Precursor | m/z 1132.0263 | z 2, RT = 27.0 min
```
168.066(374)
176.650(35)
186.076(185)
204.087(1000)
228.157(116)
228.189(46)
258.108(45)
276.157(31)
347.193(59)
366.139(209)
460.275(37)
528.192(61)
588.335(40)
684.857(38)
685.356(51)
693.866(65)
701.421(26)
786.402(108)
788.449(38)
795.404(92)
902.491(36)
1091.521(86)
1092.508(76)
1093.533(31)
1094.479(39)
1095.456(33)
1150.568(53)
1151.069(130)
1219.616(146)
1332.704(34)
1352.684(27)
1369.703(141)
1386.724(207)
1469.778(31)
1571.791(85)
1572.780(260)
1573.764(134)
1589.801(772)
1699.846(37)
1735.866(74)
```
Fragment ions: 276.157 [y2]; 347.193 [y3]; 460.275 [y4]; 588.335 [y5]; 701.421 [y6]; 788.449 [y7]; 902.491 [y8]; 258.108 [b2]; 168.066 [HexNAc-2H2O oxonium]; 186.076 [HexNAc-H2O oxonium]; 204.087 [HexNAc oxonium]; 366.139 [HexHexNAc oxonium]; 528.192 [Hex2HexNAc oxonium]; 693.866 [Y0++]; 795.404 [Y1++]; 1386.724 [Y0]; 1589.801 [Y1]; 1735.866 [Y1+Fuc]
Ranked matches: {"QELN[+876.3223]NSLQLAEK": 0.90}
Elemental formula: C92H155N19O46 | Calculated mass: 2262.0374 Da | Protein: Clusterin (CLU, Q29482) | Precursor neutral mass: 2262.038 Da | Order not fixed by the main ion series: Q1-E2, L3-N4, E11-K12

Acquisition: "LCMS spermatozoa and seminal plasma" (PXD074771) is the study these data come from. The biological material was derived from Equus caballus. Conditions of this sample: material: spermatozoa (semen pellet). Peptides were produced with trypsin as the protease. The peptide ions were fragmented by HCD; the mass spectrometer was Q Exactive HF.